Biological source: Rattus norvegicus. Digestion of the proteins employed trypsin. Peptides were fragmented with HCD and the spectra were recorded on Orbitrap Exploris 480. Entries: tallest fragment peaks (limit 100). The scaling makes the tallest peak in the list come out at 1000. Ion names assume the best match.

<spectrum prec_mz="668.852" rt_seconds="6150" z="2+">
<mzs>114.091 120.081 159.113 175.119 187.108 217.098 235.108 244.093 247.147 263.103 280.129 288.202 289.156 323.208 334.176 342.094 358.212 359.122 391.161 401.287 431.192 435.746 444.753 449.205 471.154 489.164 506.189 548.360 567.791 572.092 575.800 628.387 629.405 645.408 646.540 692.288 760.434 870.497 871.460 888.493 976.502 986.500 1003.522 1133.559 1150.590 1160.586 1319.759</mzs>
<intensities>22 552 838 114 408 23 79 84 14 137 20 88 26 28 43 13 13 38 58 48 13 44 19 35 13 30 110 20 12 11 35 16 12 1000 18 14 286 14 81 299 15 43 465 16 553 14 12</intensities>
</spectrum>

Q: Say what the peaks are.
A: 175.119 -> y1 | 288.202 -> y2 | 401.287 -> y3 | 548.360 -> y4 | 645.408 -> y5 | 323.208 -> y5++ | 760.434 -> y6 | 888.493 -> y7 | 444.753 -> y7++ | 1003.522 -> y8 | 1150.590 -> y9 | 575.800 -> y9++ | 187.108 -> b2 | 334.176 -> b3 | 449.205 -> b4 | 692.288 -> b6 | 628.387 -> y5-NH3 | 871.460 -> y7-NH3 | 435.746 -> y7-H2O++ | 986.500 -> y8-NH3 | 1133.559 -> y9-NH3 | 431.192 -> b4-H2O | 159.113 -> a2 | 235.108 -> internal FD-CO | 244.093 -> internal DQ | 263.103 -> internal FD | 358.212 -> internal PFL | 359.122 -> internal DQD | 391.161 -> internal FDQ | 506.189 -> internal FDQD | 120.081 -> immonium F

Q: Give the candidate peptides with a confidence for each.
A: SVFDQDPFLLR
Est. probability: 0.99
Other candidates: none